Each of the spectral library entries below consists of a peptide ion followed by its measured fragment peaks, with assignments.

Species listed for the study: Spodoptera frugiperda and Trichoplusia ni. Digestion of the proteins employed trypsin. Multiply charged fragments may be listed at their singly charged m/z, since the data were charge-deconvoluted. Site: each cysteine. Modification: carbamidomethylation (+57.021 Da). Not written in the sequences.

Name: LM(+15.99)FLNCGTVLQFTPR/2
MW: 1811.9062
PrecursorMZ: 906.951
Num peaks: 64
110.07 8
120.08 37 immonium F
129.10 15
136.08 13
147.11 15
157.10 10
169.13 12
175.12 23 y1+
180.10 100
185.09 12
185.13 12
197.13 23 b2-CH4SO+
201.12 11 int(TV)
204.13 8
215.14 11
221.10 19
231.08 12
233.17 11
234.15 12
242.15 8 int(LQ)
243.13 14
244.10 17
249.09 86
261.13 86 b2+
272.17 39 y2+
274.10 39
288.20 18
295.11 11 int(M(+15.99)F)
313.19 12
317.18 13
318.15 17
344.16 10
344.20 13 b3-CH4SO+
362.17 35
373.22 23 y3+
381.18 37
394.18 13
408.20 59 b3+
494.27 16
509.20 15
520.29 21 y4+
607.35 14
622.29 9
648.35 27 y5+
759.43 10
761.43 30 y6+
785.35 17
823.43 19
860.50 15 y7+
961.54 12 y8+
971.45 16
986.55 11
1018.57 51 y9+
1028.49 27
1050.55 12
1084.53 15
1178.60 48 y10+
1183.61 10
1275.62 12 b11-H2O+
1292.64 81 y11+
1379.67 10
1386.71 13
1405.72 30 y12+
1552.80 35 y13+
Posterior probability: 90%

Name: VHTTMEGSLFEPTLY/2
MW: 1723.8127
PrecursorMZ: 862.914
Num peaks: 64
110.07 33 immonium H
120.08 100 immonium F
129.10 20
130.09 8
136.08 33 immonium Y
143.12 8
147.11 19
155.08 8
157.13 8
171.11 23
175.12 39
181.10 55
182.08 11 y1+
185.13 8
187.14 12
197.13 9
199.07 8
199.11 31
205.10 13
209.09 7
215.14 17
226.12 8
227.07 20
228.13 7
237.13 18 b2+
245.08 21
249.12 10
277.12 38
285.13 16
292.13 7
294.18 22 int(PTL-H2O)
295.16 28 y2+
310.14 9
312.19 9 int(PTL)
334.14 12
338.18 9 b3+
356.11 14
359.19 13
374.12 12
375.20 32
398.22 8
471.22 10
493.27 27 y4+
547.25 48
570.28 9 b5+
681.30 7 b6-H2O+
699.31 13 b6+
759.33 86
799.44 12
825.35 18 b8-H2O+
843.37 20 b8+
869.48 11
872.41 23
938.44 30 b9-H2O+
956.45 20 b9+
1001.45 22
1048.52 7
1073.61 21
1103.52 18 b10+
1148.51 13
1205.54 26
1214.55 9 b11-H2O+
1232.56 13 b11+
1351.62 12
Posterior probability: 99%

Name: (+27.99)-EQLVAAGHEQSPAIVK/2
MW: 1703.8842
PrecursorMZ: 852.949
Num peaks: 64
110.07 7 immonium H
120.08 4
129.07 7 int(AG)
129.10 19 y1-H2O+
130.09 15 y1-NH3+
136.08 11
147.11 25 y1+
158.04 6 b1+
169.10 6 int(PA)
175.07 10
175.12 6
184.07 3
185.16 6
199.11 7
227.10 13
228.17 3 y2-H2O+
240.10 3
246.18 20 y2+
258.11 7 a2+
268.09 10 b2-H2O+
282.18 4 int(PAI)
286.10 100 b2+
299.10 3
326.14 3
340.19 5
359.26 4 y3+
371.19 13 a3+
381.17 3 b3-H2O+
399.19 68 b3+
498.26 28 b4+
527.36 16 y5+
539.22 3
569.29 9 b5+
594.26 4
610.26 3
614.39 6 y6+
663.28 4
681.30 9
707.31 4
742.45 5 y7+
778.35 4
780.36 4
806.41 3
820.40 4
834.38 9
849.38 6
871.49 9 y8+
891.43 5
919.46 3
962.47 4
963.45 8 b9+
990.51 3
1008.55 11 y9+
1061.54 9
1065.57 20 y10+
1091.52 4 b10+
1119.44 6
1136.60 14 y11+
1160.54 7 b11-H2O+
1178.54 9 b11+
1207.64 33 y12+
1306.71 10 y13+
1346.63 17 b13+
1459.71 7 b14+
Posterior probability: 90%

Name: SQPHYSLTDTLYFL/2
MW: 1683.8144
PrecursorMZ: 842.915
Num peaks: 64
110.07 11 immonium H
120.08 100 immonium F
129.10 7
130.09 4
136.08 76 immonium Y
147.11 7
156.08 4
169.13 11
175.12 15
183.11 4 int(SL-H2O)
187.14 4 int(LT-CO)
197.13 11 int(LT-H2O)
199.07 6 b2-NH3+
200.14 4
201.12 8 int(SL)
215.14 6 int(LT)
216.10 14 b2+
217.08 5 int(TD)
228.13 16
229.12 6
233.17 5
235.12 10 int(PH)
242.15 4
243.13 6
244.09 10
274.19 7
279.17 33 y2+
283.14 23 int(YF-CO)
303.18 7
311.14 9 int(YF)
312.15 4
340.15 5
357.18 26
450.21 7 b4+
470.26 6
556.75 5 b10-H2O++
585.28 4 a5+
613.27 10 b5+
700.29 5 b6+
760.40 13
795.37 6 b7-H2O+
813.39 4 b7+
814.37 7
873.48 6
892.39 5
897.41 14 b8-NH3+
914.44 4 b8+
915.42 6
974.53 14
1010.49 4
1028.51 4
1029.47 9 b9+
1061.50 6
1094.47 4
1103.57 23
1112.50 22 b10-H2O+
1130.51 23 b10+
1214.56 4
1216.65 17
1225.58 10 b11-H2O+
1243.59 9 b11+
1329.74 4
1406.61 4
2025.99 4
Posterior probability: 99%